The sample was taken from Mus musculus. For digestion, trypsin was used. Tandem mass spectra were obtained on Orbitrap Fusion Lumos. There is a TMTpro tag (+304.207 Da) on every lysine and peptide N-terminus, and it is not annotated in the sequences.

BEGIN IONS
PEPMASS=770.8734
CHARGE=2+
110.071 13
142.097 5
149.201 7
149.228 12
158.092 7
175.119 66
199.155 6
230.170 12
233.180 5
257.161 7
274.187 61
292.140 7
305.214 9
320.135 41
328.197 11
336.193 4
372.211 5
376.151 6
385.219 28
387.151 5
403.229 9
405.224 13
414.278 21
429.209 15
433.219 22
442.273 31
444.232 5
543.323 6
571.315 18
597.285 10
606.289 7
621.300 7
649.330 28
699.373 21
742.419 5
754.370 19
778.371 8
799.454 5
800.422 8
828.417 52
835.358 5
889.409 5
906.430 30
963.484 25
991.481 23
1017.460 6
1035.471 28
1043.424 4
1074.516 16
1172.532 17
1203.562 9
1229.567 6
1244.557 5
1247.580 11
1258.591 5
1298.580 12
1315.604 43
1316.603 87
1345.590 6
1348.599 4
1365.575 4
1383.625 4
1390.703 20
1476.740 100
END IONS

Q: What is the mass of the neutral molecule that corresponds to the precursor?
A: The m/z less the proton mass (1.00728), all multiplied by 2, is 1539.732 Da.

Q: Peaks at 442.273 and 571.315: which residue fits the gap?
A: Taking the difference yields 129.042, in agreement with glutamate (E), residue mass 129.043.

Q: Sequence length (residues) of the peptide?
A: 9 residues in total.

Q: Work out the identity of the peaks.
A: 175.119 y1, 274.187 y2, 403.229 y3, 442.273 b1, 571.315 b2, 699.373 b3, 828.417 b4, 991.481 b5, 158.092 y1-17, 257.161 y2-17, 385.219 y3-18, 649.330 y5-64, 778.371 y6-64, 906.430 y7-64, 1035.471 y8-64, 1074.516 b6-64, 1203.562 b7-64, 414.278 a1, 543.323 a2, 800.422 a4, 963.484 a5, 376.151 int. M(+15.99)EV, 387.151 int. EQE, 110.071 H immonium, 305.214 whole tag

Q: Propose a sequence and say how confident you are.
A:
  HEQEYM(+15.99)EVR [high, 99%]

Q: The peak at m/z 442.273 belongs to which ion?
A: The signal at m/z 442.273 is annotated b1: the first residue (H), charge 1+.